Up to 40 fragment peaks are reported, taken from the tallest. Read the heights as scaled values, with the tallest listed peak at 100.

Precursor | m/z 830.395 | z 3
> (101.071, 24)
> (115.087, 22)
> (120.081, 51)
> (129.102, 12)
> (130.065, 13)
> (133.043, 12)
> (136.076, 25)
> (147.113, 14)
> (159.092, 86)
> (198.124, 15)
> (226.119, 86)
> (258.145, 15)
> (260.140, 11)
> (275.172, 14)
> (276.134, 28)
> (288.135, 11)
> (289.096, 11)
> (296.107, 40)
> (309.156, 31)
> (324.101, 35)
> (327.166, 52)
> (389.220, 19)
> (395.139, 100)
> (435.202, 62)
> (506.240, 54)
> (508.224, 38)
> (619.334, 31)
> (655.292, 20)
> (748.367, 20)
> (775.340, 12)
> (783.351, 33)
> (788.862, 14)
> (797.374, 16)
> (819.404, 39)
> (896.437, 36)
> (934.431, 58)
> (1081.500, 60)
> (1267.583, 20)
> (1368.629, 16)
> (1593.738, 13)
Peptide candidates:
  C[Carbamidomethyl]YALFQIPQTWFDAELAC[Carbamidomethyl]QK, near certain
Mods: carbamidomethylation on C1 and carbamidomethylation on C18; Chemical formula: C114H165N27O32S2; Bonds covered: 16 of 19; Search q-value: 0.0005; Protein match: Regenerating islet-derived protein 3-beta (Reg3b, P35230)
Interpreted peaks:
> (101.071, 24) "imm Q"
> (115.087, 22) "?"
> (120.081, 51) "imm F"
> (129.102, 12) "y1-H2O"
> (130.065, 13) "?"
> (133.043, 12) "a1"
> (136.076, 25) "imm Y"
> (147.113, 14) "y1"
> (159.092, 86) "imm W"
> (198.124, 15) "internal PQ-CO"
> (226.119, 86) "internal PQ"
> (258.145, 15) "y2-NH3"
> (260.140, 11) "internal TW-CO"
> (275.172, 14) "y2"
> (276.134, 28) "internal FQ"
> (288.135, 11) "internal TW"
> (289.096, 11) "internal C[Carbamidomethyl]Q"
> (296.107, 40) "a2"
> (309.156, 31) "internal PQT-H2O"
> (324.101, 35) "b2"
> (327.166, 52) "internal PQT"
> (389.220, 19) "internal LFQ"
> (395.139, 100) "b3"
> (435.202, 62) "y3"
> (506.240, 54) "y4"
> (508.224, 38) "b4"
> (619.334, 31) "?"
> (655.292, 20) "b5"
> (748.367, 20) "y6"
> (775.340, 12) "internal PQTWFD"
> (783.351, 33) "b6"
> (788.862, 14) "y13-NH3 2+"
> (797.374, 16) "y13 2+"
> (819.404, 39) "y7"
> (896.437, 36) "b7"
> (934.431, 58) "y8"
> (1081.500, 60) "y9"
> (1267.583, 20) "y10"
> (1368.629, 16) "y11"
> (1593.738, 13) "y13"

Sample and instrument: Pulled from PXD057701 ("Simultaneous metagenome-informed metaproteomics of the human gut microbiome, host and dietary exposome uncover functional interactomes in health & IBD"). Organisms in this study: Homo sapiens and Mus musculus. Protein digestion was performed with trypsin. Fragmentation type: HCD.